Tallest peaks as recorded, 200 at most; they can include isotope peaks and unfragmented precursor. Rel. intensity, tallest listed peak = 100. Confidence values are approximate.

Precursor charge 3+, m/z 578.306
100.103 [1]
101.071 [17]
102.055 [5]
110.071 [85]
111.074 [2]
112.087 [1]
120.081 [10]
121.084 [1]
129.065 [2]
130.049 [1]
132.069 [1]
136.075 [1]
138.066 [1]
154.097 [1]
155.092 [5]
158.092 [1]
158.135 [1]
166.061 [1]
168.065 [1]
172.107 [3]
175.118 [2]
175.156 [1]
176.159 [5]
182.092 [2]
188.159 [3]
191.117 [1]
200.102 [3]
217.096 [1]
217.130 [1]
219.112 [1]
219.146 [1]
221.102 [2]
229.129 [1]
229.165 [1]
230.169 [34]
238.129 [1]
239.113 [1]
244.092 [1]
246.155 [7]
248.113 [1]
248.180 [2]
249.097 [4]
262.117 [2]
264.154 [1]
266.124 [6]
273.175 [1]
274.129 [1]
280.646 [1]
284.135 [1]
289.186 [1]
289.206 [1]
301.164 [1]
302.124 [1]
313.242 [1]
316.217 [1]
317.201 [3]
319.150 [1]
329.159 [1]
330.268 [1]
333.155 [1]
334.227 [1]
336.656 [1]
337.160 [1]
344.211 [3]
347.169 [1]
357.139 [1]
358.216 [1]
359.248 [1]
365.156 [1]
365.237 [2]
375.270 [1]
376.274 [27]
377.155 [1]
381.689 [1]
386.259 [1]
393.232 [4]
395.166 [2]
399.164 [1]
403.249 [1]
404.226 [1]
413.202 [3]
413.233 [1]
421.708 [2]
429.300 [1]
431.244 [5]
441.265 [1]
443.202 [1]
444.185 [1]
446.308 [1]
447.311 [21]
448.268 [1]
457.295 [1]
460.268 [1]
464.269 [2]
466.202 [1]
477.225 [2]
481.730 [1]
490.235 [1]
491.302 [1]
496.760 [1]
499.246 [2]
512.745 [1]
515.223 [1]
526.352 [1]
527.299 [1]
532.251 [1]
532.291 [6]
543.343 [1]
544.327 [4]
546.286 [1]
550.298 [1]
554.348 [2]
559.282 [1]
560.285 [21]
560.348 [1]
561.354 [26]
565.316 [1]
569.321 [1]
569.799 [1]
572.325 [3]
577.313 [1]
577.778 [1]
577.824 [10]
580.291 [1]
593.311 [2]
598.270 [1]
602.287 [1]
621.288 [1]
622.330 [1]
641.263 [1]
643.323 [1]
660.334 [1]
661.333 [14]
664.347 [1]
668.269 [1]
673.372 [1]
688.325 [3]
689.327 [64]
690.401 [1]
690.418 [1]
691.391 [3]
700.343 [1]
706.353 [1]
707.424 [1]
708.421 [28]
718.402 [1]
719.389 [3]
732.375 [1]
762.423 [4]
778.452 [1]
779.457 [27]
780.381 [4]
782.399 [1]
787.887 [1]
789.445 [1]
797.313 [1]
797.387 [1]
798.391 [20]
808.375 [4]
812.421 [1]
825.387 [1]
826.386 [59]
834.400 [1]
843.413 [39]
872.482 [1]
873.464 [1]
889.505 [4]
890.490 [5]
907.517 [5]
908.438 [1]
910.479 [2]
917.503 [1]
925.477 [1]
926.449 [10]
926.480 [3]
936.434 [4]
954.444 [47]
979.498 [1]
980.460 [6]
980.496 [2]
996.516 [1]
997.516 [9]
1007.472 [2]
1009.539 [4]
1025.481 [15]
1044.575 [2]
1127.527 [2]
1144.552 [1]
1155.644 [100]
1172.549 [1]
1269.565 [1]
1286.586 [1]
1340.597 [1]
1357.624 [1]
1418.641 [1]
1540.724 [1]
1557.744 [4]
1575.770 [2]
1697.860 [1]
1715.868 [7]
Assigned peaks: 376.274 (y1 +K(tmt)), 447.311 (y2 +A), 561.354 (y3 +N), 708.421 (y4 +F), 779.457 (y5 +A), 907.517 (y6 +Q), 1044.575 (y7 +H), 317.201 (b1 +(tmt)-S), 431.244 (b2 +N), 560.285 (b3 +E), 689.327 (b4 +E), 826.386 (b5 +H), 954.444 (b6 +Q), 1025.481 (b7 +A), 1172.549 (b8 +F), 1286.586 (b9 +N), 1357.624 (b10 +A), 359.248 (y1-NH3), 429.300 (y2-H2O), 543.343 (y3-H2O), 544.327 (y3-NH3), 691.391 (y4-NH3), 890.490 (y6-NH3), 643.323 (y9-NH3^2+), 700.343 (y10-NH3^2+), 413.233 (b2-H2O), 808.375 (b5-H2O), 936.434 (b6-H2O), 1007.472 (b7-H2O), 1269.565 (b9-NH3), 1340.597 (b10-NH3), 289.206 (a1), 403.249 (a2), 532.291 (a3), 661.333 (a4), 798.391 (a5), 926.449 (a6), 1144.552 (a8), 172.107 (internal QA-CO), 191.117 (internal AF-CO), 200.102 (internal QA), 219.112 (internal AF), 238.129 (internal HQ-CO), 244.092 (internal NE), 262.117 (internal FN), 266.124 (internal HQ), 333.155 (internal AFN), 337.160 (internal HQA), 347.169 (internal QAF), 377.155 (internal EHQ-H2O), 395.166 (internal EHQ), 466.202 (internal EHQA), 101.071 (imm. Q), 102.055 (imm. E), 110.071 (imm. H), 120.081 (imm. F), 230.169 (intact tag), 111.074 (imm. H isotope), 121.084 (imm. F isotope)
Matches:
- (tmt)-SNEEHQAFNAK(tmt) (confidence 99%)
Mods: a TMT 6/10/11-plex tag on the N-terminus and a TMT 6/10/11-plex tag on K11
Molecular formula: C69[13C]8H119N19[15N]2O24
Monoisotopic mass: 1731.8946 Da
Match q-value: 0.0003
From protein: MICOS complex subunit MIC60 (NEMVEDRAFT_v1g50774, A7SYX7)
Taxon: Nematostella vectensis
Measured neutral mass: 1731.896 Da

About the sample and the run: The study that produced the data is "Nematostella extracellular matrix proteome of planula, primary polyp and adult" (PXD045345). Sample origin: Nematostella vectensis. Experimental condition: material: decellularized mesoglea (extracellular matrix). The digestion used trypsin. MS instrument: Q Exactive.